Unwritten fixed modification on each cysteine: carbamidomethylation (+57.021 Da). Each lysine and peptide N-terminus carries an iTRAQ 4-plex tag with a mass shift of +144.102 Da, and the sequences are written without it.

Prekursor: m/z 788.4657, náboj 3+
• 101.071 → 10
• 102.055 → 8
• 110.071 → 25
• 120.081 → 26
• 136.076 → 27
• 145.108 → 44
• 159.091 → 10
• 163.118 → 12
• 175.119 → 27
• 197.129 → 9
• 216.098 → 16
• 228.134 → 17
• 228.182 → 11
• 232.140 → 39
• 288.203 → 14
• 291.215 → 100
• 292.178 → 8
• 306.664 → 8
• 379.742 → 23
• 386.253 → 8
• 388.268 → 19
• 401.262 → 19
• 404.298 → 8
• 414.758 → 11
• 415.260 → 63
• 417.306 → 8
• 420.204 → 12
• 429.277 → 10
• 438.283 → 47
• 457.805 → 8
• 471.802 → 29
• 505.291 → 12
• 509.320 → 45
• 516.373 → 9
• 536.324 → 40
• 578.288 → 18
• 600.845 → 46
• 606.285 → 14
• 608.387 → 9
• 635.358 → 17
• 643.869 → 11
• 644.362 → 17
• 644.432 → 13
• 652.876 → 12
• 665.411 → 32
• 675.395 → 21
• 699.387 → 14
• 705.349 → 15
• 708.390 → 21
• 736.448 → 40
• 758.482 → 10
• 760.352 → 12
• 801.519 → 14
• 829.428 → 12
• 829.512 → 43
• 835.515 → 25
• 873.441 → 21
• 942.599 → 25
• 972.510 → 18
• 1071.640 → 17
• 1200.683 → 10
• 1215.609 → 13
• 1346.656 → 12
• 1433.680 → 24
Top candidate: KVQGGALEESQLVAGVAFK - fairly high, 90%
Modifications: only the fixed ones; Molecular formula: C98[13C]9H179N26[15N]3O30; Monoisotopic mass: 2362.3586 Da; Mass error: +7.1 ppm; Matched intensity: 63%; Bond coverage: 17 of 18; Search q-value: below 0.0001; Protein match: T-complex protein 1 subunit eta (Cct7, P80313); Observed mass: 2362.375 Da
What each peak is:
y(1) 291.215
b(6)++ 415.260
y(2) 438.283
b(9)++ 600.845
y(3) 509.320
cleaved tag 145.108
b(6) 829.512
y(6) 736.448
b(8)++ 536.324
y(5) 665.411
b(7)++ 471.802
immonium F 120.081
y(7) 835.515
b(7) 942.599
b(5)++ 379.742
b(11)++ 708.390
int VQ 228.134
b(10)-H2O++ 635.358
b(8) 1071.640
b(10)++ 644.362
int SQ 216.098
a(6) 801.519
b(11)-H2O++ 699.387
b(3) 644.432
immonium Q 101.071
b(5) 758.482
b(9) 1200.683
b(2) 516.373
y(4) 608.387
b(1) 417.306
immonium E 102.055

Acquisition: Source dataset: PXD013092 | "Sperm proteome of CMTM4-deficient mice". Derived from Mus musculus. The sample: material: sperm; itraq mix: Cmtm4 knockout and wild type. enzyme=trypsin. What were the spectra measured on? Q Exactive.